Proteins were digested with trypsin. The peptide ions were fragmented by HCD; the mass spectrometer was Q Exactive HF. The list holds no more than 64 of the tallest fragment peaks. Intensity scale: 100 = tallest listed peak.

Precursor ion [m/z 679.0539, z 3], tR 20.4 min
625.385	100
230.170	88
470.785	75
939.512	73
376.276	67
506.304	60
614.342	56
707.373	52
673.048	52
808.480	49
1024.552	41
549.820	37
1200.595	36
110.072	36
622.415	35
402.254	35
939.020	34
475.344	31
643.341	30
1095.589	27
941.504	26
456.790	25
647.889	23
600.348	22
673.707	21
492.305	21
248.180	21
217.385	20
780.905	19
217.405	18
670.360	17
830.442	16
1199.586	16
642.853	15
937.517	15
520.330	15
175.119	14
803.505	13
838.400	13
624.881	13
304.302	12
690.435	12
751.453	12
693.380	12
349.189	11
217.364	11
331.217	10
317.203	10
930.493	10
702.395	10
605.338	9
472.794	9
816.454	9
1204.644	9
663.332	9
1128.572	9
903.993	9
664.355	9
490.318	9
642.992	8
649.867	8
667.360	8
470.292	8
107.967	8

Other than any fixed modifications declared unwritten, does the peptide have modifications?
Yes, record a TMT 6/10/11-plex tag on the N-terminus, a TMT 6/10/11-plex tag on K1 and a TMT 6/10/11-plex tag on K12.

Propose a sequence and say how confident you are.
(tmt)-K(tmt)SEHASEGEFVK(tmt)
Reliability: 99%
Alternative assignments: none found

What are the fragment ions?
110.072  imm(H)
230.170  tag ion
376.276  y1
402.254  b3^2
470.785  b4^2
475.344  y2
506.304  b5^2
549.820  b6^2
605.338  b7-H2O^2
614.342  b7^2
622.415  y3
642.853  b8^2
673.048  prec-H2O^3
707.373  b9^2
751.453  y4
780.905  b10^2
803.505  b3
808.480  y5
830.442  b11^2
937.517  y6
1024.552  y7
1095.589  y8

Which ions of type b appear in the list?
b3, b4, b5, b6, b7, b8, b9, b10 and b11.